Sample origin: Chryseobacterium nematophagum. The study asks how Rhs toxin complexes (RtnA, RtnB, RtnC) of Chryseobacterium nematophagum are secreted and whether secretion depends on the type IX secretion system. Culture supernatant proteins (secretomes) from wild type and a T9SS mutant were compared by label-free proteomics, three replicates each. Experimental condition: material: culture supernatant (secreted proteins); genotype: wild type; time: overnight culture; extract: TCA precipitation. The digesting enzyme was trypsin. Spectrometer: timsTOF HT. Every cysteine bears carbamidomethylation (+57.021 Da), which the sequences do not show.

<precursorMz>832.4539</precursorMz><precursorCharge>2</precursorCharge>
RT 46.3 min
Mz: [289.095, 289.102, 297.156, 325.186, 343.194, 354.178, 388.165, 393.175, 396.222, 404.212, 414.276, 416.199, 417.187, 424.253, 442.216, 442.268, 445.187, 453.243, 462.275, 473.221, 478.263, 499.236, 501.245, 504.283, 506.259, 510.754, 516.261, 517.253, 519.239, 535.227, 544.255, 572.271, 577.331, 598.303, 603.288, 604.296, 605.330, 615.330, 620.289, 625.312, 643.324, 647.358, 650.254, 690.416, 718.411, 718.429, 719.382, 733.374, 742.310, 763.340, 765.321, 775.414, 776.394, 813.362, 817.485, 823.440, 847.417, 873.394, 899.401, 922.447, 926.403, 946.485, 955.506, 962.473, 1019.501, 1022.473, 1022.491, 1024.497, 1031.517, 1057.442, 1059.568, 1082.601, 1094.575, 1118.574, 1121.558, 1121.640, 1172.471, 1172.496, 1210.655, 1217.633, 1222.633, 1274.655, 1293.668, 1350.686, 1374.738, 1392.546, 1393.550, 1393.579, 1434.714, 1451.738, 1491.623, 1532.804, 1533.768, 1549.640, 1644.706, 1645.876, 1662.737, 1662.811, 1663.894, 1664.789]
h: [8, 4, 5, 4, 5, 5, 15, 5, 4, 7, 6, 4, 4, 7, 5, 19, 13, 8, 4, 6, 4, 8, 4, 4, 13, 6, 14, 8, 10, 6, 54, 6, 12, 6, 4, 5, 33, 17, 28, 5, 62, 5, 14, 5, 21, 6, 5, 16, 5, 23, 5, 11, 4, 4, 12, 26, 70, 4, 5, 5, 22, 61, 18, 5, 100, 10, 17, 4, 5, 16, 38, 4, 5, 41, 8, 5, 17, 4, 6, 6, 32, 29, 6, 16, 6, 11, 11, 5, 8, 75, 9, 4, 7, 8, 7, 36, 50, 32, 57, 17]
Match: LVTGAYLVNITDEAGK - 0.99
Formula: C74H122N18O25
Theoretical neutral mass: 1662.8829 Da
Error: +6.2 ppm
Matched intensity: 38%
Backbone bonds with an ion: 11 of 15
From protein: T9SS C-terminal target domain-containing protein (D1632_00030, A0A3M7LGI3)
Specificity: one end was not made by the enzyme
Stretches of unproven order: L1-V2, E13-K16
Peak labels: 404.21 (y4+), 519.24 (y5+), 620.29 (y6+), 733.37 (y7+), 847.42 (y8+), 946.49 (y9+), 1059.57 (y10+), 1222.63 (y11+), 1293.67 (y12+), 1350.69 (y13+), 1451.74 (y14+), 442.27 (b5+), 605.33 (b6+), 718.41 (b7+), 817.49 (b8+), 1434.71 (y14-NH3+), 1532.80 (y15-H2O+), 1533.77 (y15-NH3+), 424.25 (b5-H2O+), 577.33 (a6+), 690.42 (a7+), 823.44 (parent-H2O++), 1663.89 (parent+), 393.18 (internal-TGAY)